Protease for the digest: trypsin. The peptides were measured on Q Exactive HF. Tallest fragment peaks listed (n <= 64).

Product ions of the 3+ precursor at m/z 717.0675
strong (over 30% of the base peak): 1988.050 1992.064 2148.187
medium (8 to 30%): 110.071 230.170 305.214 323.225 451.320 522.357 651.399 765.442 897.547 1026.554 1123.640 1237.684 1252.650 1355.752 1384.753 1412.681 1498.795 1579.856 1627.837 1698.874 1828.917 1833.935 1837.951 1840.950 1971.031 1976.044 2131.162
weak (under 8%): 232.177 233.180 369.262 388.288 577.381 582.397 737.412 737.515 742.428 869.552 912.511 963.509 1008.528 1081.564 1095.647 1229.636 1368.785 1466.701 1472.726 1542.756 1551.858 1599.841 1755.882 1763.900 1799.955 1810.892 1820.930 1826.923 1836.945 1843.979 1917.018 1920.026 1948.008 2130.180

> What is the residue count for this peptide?
Peptide length = 10 residues.

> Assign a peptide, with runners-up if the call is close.
- [TMTpro]-K[TMTpro]C[Carbamidomethyl]PENFNEAK[TMTpro] (confidence 0.99)

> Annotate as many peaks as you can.
b5 at 1237.68, y1 at 451.32, b8 at 1627.84, y4 at 765.44, y8 at 1252.65, y2 at 522.36, b2 at 897.55, b4 at 1123.64, intact tag at 305.21, b7 at 1498.80, b6 at 1384.75, y6 at 1026.55, y9 at 1412.68, y3 at 651.40, b9 at 1698.87, y5 at 912.51, b1 at 737.52, a2 at 869.55, a4 at 1095.65, b1^2 at 369.26, a8 at 1599.84

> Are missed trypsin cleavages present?
1 found, after K1.

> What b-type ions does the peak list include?
b1, b2, b4, b5, b6, b7, b8 and b9.

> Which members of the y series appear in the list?
y1, y2, y3, y4, y5, y6, y8 and y9.

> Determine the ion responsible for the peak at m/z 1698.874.
The signal at m/z 1698.874 corresponds to b9, namely the first 9 residues (KCPENFNEA), charge 1+.